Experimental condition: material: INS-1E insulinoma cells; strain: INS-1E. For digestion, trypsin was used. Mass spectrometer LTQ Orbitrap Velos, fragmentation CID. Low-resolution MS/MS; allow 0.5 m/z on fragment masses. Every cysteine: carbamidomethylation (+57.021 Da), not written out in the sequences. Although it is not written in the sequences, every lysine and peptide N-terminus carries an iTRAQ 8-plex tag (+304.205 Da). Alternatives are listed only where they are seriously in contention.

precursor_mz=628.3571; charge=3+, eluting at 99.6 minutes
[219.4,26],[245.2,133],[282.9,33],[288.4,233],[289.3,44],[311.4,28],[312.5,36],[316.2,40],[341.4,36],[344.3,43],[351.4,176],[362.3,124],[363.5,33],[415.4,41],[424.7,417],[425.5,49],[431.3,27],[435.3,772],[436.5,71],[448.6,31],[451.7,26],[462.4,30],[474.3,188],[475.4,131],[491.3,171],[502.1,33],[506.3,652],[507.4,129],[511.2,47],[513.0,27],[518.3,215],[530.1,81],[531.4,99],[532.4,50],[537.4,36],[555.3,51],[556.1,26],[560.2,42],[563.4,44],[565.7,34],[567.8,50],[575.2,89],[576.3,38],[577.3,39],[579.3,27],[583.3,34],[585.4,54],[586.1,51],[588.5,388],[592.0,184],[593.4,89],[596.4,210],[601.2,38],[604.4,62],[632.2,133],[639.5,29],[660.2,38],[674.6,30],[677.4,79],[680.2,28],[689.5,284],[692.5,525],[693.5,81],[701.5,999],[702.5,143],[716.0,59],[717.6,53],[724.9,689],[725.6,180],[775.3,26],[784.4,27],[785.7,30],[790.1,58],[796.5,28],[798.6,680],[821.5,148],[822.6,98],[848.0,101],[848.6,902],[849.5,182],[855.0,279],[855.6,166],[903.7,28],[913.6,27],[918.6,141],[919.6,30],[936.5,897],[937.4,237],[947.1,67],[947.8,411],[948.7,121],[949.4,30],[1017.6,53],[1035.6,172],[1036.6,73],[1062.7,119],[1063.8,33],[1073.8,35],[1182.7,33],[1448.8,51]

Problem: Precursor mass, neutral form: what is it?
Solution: M = (m/z − 1.00728) × 3 = 1882.049 Da.

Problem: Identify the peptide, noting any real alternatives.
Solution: GLLLFVDEADAFLR
Conf.: 99%
Alternative assignments: none in contention

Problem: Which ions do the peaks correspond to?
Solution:
y2 288.4
b4 2+ 351.4
b1 362.3
b1 iso1 363.5
y3 435.3
y3 iso1 436.5
y4 506.3
y4 iso1 507.4
y9 2+ 518.3
b3 588.5
y10 2+ 592.0
b8 2+ 596.4
y5-NH3 604.4
b9 2+ 632.2
b10 2+ 689.5
y6 692.5
y6 iso1 693.5
b4 701.5
b4 iso1 702.5
b11-H2O 2+ 716.0
b11 2+ 724.9
b12 2+ 798.6
y7 821.5
y7 iso1 822.6
b5 848.6
b5 iso1 849.5
b13 2+ 855.0
y8-H2O 918.6
y8-H2O iso1 919.6
y8 936.5
y8 iso1 937.4
b6 947.8
b6 iso1 948.7
y9-H2O 1017.6
y9 1035.6
y9 iso1 1036.6
b7 1062.7
b7 iso1 1063.8
y10 1182.7
b11 1448.8